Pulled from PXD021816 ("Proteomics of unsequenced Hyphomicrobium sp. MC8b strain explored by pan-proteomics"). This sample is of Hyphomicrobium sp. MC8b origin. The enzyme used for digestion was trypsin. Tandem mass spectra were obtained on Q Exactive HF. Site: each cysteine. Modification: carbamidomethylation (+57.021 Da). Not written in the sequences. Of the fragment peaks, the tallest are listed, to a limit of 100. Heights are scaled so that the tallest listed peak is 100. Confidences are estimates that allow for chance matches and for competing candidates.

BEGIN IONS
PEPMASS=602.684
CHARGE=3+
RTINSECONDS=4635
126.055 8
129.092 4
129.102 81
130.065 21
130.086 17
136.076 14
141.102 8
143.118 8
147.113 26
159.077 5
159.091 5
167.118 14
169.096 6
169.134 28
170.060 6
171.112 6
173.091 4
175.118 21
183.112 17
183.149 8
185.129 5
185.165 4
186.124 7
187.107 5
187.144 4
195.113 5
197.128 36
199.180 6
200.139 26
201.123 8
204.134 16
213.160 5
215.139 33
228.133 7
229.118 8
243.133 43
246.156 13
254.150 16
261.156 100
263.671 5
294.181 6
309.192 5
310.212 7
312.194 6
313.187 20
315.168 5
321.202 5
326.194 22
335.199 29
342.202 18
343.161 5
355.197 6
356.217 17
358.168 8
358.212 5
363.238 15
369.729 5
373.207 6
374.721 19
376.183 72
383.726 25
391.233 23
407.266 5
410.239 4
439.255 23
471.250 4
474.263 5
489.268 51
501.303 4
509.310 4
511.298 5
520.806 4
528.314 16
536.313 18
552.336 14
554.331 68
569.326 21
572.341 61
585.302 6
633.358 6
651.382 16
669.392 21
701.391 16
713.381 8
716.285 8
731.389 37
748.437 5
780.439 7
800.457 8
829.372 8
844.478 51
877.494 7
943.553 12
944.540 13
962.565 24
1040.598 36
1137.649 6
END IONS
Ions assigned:
* 147.113 = y1
* 204.134 = y2
* 261.156 = y3
* 376.183 = y4
* 489.268 = y5
* 943.553 = y9
* 1040.598 = y10
* 520.806 = y10++
* 1137.649 = y11
* 569.326 = y11++
* 200.139 = b2
* 358.212 = b4
* 572.341 = b6
* 669.392 = b7
* 335.199 = b7++
* 383.726 = b8++
* 129.102 = y1-H2O
* 130.086 = y1-NH3
* 186.124 = y2-H2O
* 187.107 = y2-NH3
* 358.168 = y4-H2O
* 471.250 = y5-H2O
* 183.112 = b2-NH3
* 554.331 = b6-H2O
* 651.382 = b7-H2O
* 326.194 = b7-H2O++
* 748.437 = b8-H2O
* 374.721 = b8-H2O++
* 159.077 = int(GT)
* 167.118 = int(PP-CO)
* 185.165 = int(VI-CO)
* 187.144 = int(TL-CO)
* 195.113 = int(PP)
* 197.128 = int(TL-H2O)
* 201.123 = int(EV-CO)
* 213.160 = int(VI)
* 215.139 = int(TL)
* 229.118 = int(EV)
* 243.133 = int(LE)
* 294.181 = int(LTP-H2O)
* 312.194 = int(LTP)
* 342.202 = int(LEV)
* 343.161 = int(IDGG)
* 356.217 = int(LLE)
* 373.207 = int(GTLT)
* 552.336 = int(PLLEV)
Candidates, best first:
  AKGTLTPPPLLEVIDGGK [99%]
Modifications: none
Monoisotopic mass: 1805.0299 Da
Backbone bonds with an ion: 11 of 17
Source protein: Iron-sulfur cluster carrier protein (SAMN04488557_2739, A0A1I7NPZ0)
Order not shown by the fragments: A1-K2, G3-T4, L5-T6, L10-V13